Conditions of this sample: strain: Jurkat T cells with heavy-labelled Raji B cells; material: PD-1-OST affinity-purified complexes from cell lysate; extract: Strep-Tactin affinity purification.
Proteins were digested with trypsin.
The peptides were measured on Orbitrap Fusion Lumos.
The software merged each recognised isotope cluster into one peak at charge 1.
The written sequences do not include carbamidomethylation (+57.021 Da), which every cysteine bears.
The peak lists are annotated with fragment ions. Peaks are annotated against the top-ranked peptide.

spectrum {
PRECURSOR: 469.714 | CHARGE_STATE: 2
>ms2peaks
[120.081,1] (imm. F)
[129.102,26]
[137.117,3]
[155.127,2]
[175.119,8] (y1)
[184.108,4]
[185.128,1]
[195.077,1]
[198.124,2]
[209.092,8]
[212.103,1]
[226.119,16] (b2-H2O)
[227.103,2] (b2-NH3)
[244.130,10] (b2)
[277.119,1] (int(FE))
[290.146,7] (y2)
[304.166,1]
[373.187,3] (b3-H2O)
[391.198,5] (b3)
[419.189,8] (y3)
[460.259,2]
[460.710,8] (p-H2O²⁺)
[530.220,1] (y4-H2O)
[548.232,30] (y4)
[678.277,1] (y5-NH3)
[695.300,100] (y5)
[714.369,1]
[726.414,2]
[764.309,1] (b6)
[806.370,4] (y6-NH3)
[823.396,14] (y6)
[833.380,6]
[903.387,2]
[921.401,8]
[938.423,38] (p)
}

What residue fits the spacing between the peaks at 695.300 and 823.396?
It works out to 128.096, which fits lysine (K) (residue mass 128.095).

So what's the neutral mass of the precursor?
Neutral mass = 2 × (m/z − 1.00728) = 937.413 Da.

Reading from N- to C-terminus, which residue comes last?
Arginine, written R.

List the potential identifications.
DKFEEDR
Estimated confidence: firm

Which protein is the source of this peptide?
Acetyl-CoA carboxylase 1 (ACACA, Q13085), residues 1362 to 1368.

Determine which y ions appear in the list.
y1, y2, y3, y4, y5 and y6.

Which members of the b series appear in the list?
b2, b3 and b6.

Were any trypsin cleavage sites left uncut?
Yes: after K2 (1 in all).